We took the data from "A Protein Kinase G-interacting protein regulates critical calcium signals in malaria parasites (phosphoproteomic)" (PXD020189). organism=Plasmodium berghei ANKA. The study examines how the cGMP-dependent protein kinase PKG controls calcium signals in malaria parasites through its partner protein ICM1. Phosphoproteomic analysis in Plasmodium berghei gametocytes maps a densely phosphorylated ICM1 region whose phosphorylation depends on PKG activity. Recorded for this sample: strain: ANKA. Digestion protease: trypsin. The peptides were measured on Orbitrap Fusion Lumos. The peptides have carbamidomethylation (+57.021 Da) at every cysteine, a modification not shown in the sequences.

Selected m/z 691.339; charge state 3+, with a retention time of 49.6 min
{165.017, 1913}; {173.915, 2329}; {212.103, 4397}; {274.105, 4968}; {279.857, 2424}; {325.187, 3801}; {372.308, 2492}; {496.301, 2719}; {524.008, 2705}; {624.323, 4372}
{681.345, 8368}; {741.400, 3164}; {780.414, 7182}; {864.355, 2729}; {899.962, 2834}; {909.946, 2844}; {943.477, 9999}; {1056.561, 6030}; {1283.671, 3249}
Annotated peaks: 212.103 [int PN], 274.105 [b3], 325.187 [int PNI], 624.323 [y5], 681.345 [y6], 741.400 [y13^2+], 780.414 [y7], 899.962 [y16^2+], 943.477 [y8], 1056.561 [y9]
Possible sequences:
- SGESTETPNILYVGPHQSR (very likely)
PTMs: none; Molecular formula: C88H138N26O32; Monoisotopic mass: 2070.9970 Da; Backbone bonds with an ion: 7 of 18; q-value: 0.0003; From protein: Polyadenylate-binding protein (PBANKA_1439200, A0A509ASB6); Species: Plasmodium berghei